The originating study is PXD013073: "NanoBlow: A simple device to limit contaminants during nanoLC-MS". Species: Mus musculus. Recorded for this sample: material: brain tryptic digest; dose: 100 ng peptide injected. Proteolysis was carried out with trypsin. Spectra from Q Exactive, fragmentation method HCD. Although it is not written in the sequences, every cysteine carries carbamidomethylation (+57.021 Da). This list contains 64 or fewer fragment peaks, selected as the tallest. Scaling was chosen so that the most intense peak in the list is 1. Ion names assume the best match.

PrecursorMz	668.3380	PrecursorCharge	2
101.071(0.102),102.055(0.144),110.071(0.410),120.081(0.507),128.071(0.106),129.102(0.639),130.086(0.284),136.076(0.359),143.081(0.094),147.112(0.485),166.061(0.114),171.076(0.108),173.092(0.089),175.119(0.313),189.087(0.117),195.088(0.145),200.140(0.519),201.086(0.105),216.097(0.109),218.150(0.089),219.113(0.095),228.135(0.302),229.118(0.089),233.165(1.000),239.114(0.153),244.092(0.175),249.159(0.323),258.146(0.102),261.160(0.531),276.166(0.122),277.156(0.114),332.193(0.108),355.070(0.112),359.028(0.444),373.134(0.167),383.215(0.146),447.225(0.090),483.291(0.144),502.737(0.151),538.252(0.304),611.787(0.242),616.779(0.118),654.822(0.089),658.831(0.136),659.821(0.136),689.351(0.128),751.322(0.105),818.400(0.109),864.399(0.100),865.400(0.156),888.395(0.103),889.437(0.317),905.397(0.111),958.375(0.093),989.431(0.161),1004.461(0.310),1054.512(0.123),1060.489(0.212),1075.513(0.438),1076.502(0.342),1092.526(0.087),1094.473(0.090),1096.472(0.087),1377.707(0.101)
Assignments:
* 147.112 = y1+
* 261.160 = y2+
* 332.193 = y3+
* 447.225 = y4+
* 689.351 = y6+
* 889.437 = b7+
* 1004.461 = b8+
* 502.737 = b8++
* 1075.513 = b9+
* 538.252 = b9++
* 129.102 = y1-H2O+
* 130.086 = y1-NH3+
* 659.821 = prec-NH3++
* 101.071 = immonium Q
* 102.055 = immonium E
Interpretation: KM[Oxidation]KQDLEDANK - high, 95%
Chemical formula: C54H94N16O21S | Calculated monoisotopic mass: 1334.6500 Da | Precursor error: +8.6 ppm | Intensity explained: 31% | Bonds covered: 5 of 10 | Protein match: GRIP and coiled-coil domain-containing protein 1 (Gcc1, Q9D4H2)